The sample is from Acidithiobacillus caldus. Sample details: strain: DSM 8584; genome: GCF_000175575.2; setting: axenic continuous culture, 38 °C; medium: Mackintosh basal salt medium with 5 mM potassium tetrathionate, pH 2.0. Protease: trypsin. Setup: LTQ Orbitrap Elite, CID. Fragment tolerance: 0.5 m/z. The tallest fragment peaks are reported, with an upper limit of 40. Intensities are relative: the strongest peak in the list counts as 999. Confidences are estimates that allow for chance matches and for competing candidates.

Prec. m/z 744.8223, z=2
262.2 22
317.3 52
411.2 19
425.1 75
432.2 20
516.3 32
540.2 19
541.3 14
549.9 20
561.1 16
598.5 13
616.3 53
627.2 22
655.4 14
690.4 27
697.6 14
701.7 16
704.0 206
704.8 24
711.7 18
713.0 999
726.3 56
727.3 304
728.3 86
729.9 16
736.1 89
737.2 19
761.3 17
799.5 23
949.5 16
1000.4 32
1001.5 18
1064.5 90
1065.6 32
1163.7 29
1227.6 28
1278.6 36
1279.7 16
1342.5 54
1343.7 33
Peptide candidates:
#1 RQM(+15.99)EEATSDYDK (99%)
Modifications: oxidation on M3
Calculated mass: 1487.6198 Da
Backbone bonds with an ion: 8 of 11
From protein: Chaperonin GroEL (groEL, A0A1E7YW66)
Organism: Acidithiobacillus caldus
Precursor neutral mass: 1487.630 Da
Matched peaks: 1064.5 -> b9; 736.1 -> parent-H2O^2; 425.1 -> y3; 1342.5 -> b11; 1065.6 -> b9 iso1; 1227.6 -> b10; 690.4 -> b5; 799.5 -> y7; 627.2 -> y5; 262.2 -> y2; 432.2 -> b3; 540.2 -> y4; 761.3 -> b6; 949.5 -> b8